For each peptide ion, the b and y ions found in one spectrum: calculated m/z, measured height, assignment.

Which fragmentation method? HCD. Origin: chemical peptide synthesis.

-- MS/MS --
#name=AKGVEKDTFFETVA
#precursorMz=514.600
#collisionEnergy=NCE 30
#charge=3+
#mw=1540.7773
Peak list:
189.123=39 <y2+>
200.139=47 <b2+>
243.140=3 <b5++>
257.161=6 <b3+>
356.229=19 <b4+>
485.272=28 <b5+>
488.759=30 <b9++>
529.264=3 <y9++>
562.293=52 <b10++>
626.814=73 <b11++>
677.338=100 <b12++>
726.872=8 <b13++>
728.394=8 <b7+>
829.441=12 <b8+>
976.510=27 <b9+>
1123.578=16 <b10+>
1252.621=6 <b11+>

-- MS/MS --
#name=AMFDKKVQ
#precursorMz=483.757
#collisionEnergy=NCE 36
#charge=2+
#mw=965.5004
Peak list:
147.076=89 <y1+>
203.085=65 <b2+>
246.145=29 <y2+>
251.671=5 <y4++>
309.184=14 <y5++>
350.153=5 <b3+>
374.240=79 <y3+>
382.719=84 <y6++>
448.239=38 <y7++>
465.180=7 <b4+>
502.335=81 <y4+>
617.362=100 <y5+>
721.370=11 <b6+>
764.430=86 <y6+>
820.439=6 <b7+>
895.471=6 <y7+>

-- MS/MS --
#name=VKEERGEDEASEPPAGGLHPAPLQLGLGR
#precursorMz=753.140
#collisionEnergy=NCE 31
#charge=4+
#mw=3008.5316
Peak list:
175.119=4 <y1+>
228.171=3 <b2+>
357.213=1 <b3+>
402.246=5 <y4+>
427.266=14 <y8++>
472.228=7 <b8++>
511.311=7 <y10++>
515.330=3 <y5+>
518.635=2 <y16+++>
536.749=8 <b9++>
550.986=28 <y17+++>
572.267=14 <b10++>
579.841=7 <y11++>
615.784=11 <b11++>
643.389=5 <y6+>
680.305=15 <b12++>
693.404=3 <y14++>
728.923=4 <y15++>
756.473=2 <y7+>
777.449=38 <y16++>
825.976=100 <y17++>
828.421=3 <b7+>
853.525=29 <y8+>
890.497=3 <y18++>
924.562=5 <y9+>
928.130=7 <y27+++>
934.013=6 <y19++>
943.448=7 <b8+>
969.531=3 <y20++>
1021.615=51 <y10+>
1072.491=7 <b9+>
1143.528=6 <b10+>
1158.674=8 <y11+>
1230.560=4 <b11+>
1359.602=22 <b12+>

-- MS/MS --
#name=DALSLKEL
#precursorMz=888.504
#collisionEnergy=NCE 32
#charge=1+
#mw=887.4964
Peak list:
187.071=38 <b2+>
261.145=2 <y2+>
300.155=72 <b3+>
387.187=100 <b4+>
389.239=89 <y3+>
500.271=17 <b5+>
502.324=21 <y4+>
589.356=21 <y5+>
628.366=6 <b6+>
702.440=6 <y6+>
757.409=79 <b7+>
773.477=8 <y7+>

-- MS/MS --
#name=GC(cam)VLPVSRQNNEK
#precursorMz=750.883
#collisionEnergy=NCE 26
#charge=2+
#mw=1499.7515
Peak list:
147.113=7 <y1+>
218.059=24 <b2+>
276.155=2 <y2+>
317.128=70 <b3+>
390.198=2 <y3+>
430.212=15 <b4+>
504.241=3 <y4+>
527.265=2 <b5+>
536.281=38 <y9++>
592.823=24 <y10++>
613.309=2 <b11++>
626.333=2 <b6+>
642.357=9 <y11++>
677.830=5 <b12++>
722.372=2 <y12++>
788.401=2 <y6+>
869.466=2 <b8+>
875.433=8 <y7+>
974.501=6 <y8+>
997.525=1 <b9+>
1071.554=100 <y9+>
1111.568=2 <b10+>
1184.638=10 <y10+>
1225.611=4 <b11+>
1283.707=2 <y11+>
1354.653=6 <b12+>

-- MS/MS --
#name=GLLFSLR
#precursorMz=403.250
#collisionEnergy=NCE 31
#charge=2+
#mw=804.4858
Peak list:
171.113=16 <b2+>
175.119=18 <y1+>
284.197=4 <b3+>
288.203=4 <y2+>
375.235=41 <y3+>
522.303=100 <y4+>
635.388=77 <y5+>